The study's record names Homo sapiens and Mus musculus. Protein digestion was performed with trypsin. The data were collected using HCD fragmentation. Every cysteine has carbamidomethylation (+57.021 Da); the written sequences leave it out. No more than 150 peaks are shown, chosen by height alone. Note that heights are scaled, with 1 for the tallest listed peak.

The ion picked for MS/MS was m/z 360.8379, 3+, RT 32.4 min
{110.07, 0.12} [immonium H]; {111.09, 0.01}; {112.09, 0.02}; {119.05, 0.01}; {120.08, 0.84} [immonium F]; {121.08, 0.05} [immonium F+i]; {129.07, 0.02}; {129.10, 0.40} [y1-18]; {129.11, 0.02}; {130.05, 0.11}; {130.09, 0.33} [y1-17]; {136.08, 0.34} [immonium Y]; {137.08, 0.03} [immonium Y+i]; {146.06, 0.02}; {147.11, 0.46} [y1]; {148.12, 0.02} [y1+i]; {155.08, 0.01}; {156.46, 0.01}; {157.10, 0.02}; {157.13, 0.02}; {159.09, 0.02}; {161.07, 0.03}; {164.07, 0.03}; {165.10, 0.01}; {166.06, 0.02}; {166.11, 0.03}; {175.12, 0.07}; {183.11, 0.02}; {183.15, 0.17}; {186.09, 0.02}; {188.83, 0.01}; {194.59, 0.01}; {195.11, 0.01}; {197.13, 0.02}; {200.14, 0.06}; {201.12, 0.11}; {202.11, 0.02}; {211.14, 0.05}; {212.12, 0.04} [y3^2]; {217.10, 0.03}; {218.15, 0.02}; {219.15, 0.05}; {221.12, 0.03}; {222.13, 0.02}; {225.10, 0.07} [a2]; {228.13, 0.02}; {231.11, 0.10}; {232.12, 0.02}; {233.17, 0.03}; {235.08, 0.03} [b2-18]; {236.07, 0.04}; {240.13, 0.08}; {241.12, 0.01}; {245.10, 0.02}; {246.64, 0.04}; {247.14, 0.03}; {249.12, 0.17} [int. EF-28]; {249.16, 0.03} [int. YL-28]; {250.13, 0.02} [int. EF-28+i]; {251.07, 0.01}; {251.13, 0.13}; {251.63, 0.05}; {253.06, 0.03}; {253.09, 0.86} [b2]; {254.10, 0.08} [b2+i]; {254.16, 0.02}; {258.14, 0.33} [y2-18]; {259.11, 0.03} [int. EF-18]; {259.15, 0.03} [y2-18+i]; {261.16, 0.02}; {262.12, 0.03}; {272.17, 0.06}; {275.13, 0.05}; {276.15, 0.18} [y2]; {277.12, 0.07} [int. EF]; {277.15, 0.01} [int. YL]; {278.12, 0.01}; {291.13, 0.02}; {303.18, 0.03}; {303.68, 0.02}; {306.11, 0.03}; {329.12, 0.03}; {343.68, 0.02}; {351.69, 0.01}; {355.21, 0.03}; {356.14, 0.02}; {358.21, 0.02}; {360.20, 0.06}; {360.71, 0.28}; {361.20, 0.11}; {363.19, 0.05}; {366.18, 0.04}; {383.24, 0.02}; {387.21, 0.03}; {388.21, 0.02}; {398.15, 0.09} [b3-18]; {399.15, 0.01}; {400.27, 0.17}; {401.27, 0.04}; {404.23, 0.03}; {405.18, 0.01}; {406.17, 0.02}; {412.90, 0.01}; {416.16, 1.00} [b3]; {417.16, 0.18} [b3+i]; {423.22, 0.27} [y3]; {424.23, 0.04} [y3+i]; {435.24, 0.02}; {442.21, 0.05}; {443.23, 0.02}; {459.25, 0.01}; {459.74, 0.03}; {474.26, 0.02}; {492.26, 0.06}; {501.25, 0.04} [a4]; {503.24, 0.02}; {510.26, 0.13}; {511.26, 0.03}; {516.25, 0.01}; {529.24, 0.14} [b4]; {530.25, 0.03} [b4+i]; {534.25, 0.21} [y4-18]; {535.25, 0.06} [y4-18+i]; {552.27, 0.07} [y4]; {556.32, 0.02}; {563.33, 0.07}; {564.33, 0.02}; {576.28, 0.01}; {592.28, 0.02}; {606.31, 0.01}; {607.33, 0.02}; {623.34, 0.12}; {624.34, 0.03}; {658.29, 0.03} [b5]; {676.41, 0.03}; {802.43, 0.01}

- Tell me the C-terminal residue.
  Lysine (K).

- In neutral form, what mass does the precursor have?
  Neutral mass = 3 × (m/z − 1.00728) = 1079.492 Da.

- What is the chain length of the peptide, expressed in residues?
  Residue count: 8.

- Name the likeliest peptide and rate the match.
  DHYLEFEK
Probability correct: 0.99
Alternative assignments: none close

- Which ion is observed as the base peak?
  The ion at m/z 416.16 is b3, corresponding to the first 3 residues (DHY), charge 1+.

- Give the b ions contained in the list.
  b2, b3, b4 and b5.